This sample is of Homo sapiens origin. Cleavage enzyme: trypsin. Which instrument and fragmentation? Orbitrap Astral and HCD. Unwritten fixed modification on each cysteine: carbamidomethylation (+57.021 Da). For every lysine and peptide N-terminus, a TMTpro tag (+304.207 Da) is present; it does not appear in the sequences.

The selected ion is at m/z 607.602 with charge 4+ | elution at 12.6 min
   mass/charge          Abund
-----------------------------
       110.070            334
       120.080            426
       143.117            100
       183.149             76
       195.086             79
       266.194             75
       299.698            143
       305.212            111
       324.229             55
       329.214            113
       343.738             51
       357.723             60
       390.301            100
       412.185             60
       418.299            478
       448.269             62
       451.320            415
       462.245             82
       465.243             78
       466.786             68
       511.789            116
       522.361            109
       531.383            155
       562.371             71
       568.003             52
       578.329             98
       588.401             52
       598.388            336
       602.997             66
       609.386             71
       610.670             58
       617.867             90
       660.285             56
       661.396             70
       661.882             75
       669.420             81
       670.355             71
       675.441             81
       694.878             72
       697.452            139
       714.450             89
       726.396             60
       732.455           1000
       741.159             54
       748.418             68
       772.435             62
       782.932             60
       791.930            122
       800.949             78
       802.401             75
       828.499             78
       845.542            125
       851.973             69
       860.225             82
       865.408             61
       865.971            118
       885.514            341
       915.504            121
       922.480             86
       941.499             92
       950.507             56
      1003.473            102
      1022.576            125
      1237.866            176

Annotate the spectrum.
110.070 imm. H; 120.080 imm. F; 195.086 int HG; 299.698 y2(2+); 305.212 cleaved tag; 390.301 a1; 418.299 b1; 451.320 y1; 511.789 y6(2+); 531.383 b2; 588.401 b3; 598.388 y2; 617.867 y8(2+); 661.396 y9(2+); 675.441 b4; 697.452 y3; 714.450 b5-H2O; 732.455 b5; 748.418 y11(2+); 782.932 y12-H2O(2+); 791.930 y12(2+); 828.499 y4; 845.542 b6; 865.971 b15(2+); 885.514 y5; 915.504 b16(2+); 1022.576 y6

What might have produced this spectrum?
ILGSGISSSSVLHGMVFK (confident)

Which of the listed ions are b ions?
b1, b2, b3, b4, b5, b6, b15 and b16.